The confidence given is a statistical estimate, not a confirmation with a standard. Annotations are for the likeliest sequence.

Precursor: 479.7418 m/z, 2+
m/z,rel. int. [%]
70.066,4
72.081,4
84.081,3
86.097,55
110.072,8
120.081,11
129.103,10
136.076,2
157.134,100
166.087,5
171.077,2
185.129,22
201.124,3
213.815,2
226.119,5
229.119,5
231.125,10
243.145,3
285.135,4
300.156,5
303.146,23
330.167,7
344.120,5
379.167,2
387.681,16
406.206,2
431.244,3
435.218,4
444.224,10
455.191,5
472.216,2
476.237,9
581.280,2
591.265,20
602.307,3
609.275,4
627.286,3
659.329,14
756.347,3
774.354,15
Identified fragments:
84.081 → imm. K-NH3
86.097 → imm. L/I
110.072 → imm. H
120.081 → imm. F
157.134 → a2
166.087 → y1
185.129 → b2
201.124 → int LD-CO
229.119 → int LD
243.145 → int NK
285.135 → y2-H2O
300.156 → b3
303.146 → y2
330.167 → y6 2+
344.120 → int DGGN
379.167 → y7-NH3 2+
387.681 → y7 2+
431.244 → y3
435.218 → y8-H2O 2+
444.224 → y8 2+
602.307 → y5
659.329 → y6
756.347 → y7-H2O
774.354 → y7
Proposed sequence: ALDGGNKHF (99%)
Chemical formula: C42H63N13O13; Error: +2.3 ppm; Bond coverage: 7 of 8; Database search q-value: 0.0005; Species: Homo sapiens; Measured neutral mass: 957.469 Da

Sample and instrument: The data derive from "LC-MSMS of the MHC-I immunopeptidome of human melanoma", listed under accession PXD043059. Sample species: Homo sapiens. Sample details: extract: MHC class I immunoprecipitated peptides. Enzyme field: none; sample not digested. Acquired on orbitrap.